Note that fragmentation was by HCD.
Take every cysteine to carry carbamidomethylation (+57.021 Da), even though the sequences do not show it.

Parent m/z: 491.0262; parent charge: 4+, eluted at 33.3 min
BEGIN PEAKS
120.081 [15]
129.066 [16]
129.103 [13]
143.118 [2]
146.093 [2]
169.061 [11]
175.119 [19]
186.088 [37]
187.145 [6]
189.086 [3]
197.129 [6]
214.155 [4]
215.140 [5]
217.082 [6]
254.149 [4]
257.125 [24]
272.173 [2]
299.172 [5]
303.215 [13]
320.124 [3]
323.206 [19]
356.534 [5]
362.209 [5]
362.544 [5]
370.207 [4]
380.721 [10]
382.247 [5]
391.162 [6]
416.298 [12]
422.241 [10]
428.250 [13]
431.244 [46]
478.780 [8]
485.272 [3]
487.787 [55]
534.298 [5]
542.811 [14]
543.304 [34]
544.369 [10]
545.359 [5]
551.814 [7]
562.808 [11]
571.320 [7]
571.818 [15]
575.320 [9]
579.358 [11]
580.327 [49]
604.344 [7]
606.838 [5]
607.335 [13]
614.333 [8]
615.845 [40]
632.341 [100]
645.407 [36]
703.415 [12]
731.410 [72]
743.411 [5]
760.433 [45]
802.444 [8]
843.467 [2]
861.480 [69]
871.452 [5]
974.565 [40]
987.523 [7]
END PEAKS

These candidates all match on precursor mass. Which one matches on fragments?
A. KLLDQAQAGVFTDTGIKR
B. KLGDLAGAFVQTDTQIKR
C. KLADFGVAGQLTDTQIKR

The answer is KLADFGVAGQLTDTQIKR, option C.

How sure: 99%
Annotated peaks: 120.081 = F immonium; 129.066 = AG internal; 175.119 = y1; 186.088 = GQ internal; 187.145 = LT-CO internal; 189.086 = TD-CO internal; 197.129 = LT-H2O internal; 215.140 = LT internal; 217.082 = TD internal; 254.149 = y6^3; 257.125 = AGQ internal; 299.172 = GQL internal; 303.215 = y2; 320.124 = DFG internal; 323.206 = y5^2; 370.207 = AGQL internal; 380.721 = y6^2; 391.162 = ADFG internal; 416.298 = y3; 422.241 = y7-H2O^2; 428.250 = b4; 431.244 = y7^2; 478.780 = y8-H2O^2; 487.787 = y8^2; 542.811 = y9-H2O^2; 543.304 = y9-NH3^2; 551.814 = y9^2; 571.320 = y10-H2O^2; 571.818 = y10-NH3^2; 575.320 = b5; 580.327 = y10^2; 604.344 = a6; 606.838 = y11-H2O^2; 607.335 = y11-NH3^2; 614.333 = b6-H2O; 615.845 = y11^2; 632.341 = b6; 645.407 = y5; 703.415 = a7; 731.410 = b7; 743.411 = y6-NH3; 760.433 = y6; 802.444 = b8; 843.467 = y7-H2O; 861.480 = y7; 974.565 = y8; 987.523 = b10